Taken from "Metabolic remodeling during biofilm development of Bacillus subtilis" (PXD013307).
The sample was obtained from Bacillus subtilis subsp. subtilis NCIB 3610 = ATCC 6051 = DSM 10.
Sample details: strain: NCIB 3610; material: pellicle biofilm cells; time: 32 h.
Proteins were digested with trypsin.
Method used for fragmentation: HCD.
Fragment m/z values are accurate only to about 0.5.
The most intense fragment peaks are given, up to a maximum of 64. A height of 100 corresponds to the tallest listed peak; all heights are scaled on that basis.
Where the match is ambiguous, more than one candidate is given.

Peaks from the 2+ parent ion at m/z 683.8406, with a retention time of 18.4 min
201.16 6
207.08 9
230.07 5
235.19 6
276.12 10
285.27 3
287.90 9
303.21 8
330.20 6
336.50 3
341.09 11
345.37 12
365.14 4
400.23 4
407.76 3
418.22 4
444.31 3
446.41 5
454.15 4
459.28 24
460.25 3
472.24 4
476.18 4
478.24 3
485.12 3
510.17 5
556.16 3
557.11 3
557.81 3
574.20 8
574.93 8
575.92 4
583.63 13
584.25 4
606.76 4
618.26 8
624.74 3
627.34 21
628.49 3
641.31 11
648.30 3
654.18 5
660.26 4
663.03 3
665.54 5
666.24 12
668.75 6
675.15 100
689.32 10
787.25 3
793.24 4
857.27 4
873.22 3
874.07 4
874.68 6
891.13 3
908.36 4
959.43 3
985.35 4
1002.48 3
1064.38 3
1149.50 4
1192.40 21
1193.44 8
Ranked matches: {"ISFQSDDDRKR": "99%"}
Modified residues: none
Error: +2.2 ppm
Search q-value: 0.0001
Protein: Prephenate dehydrogenase (tyrA, P20692)
Position in protein: 344-354
Peak annotations:
675.15  parent-H2O++
459.28  y_3
1192.40  b_10
627.34  y_10++
583.63  y_9++
345.37  y_5++
689.32  y_5
618.26  y_10-H2O++
574.93  y_9-H2O++
303.21  y_2
1193.44  b_10 isotope
330.20  b_3-H2O
201.16  b_2
510.17  y_8++
908.36  b_8
476.18  b_4
660.26  b_6-H2O
793.24  b_7
1149.50  y_9-NH3
1064.38  b_9
460.25  y_3 isotope
787.25  y_6-NH3
1002.48  y_8-NH3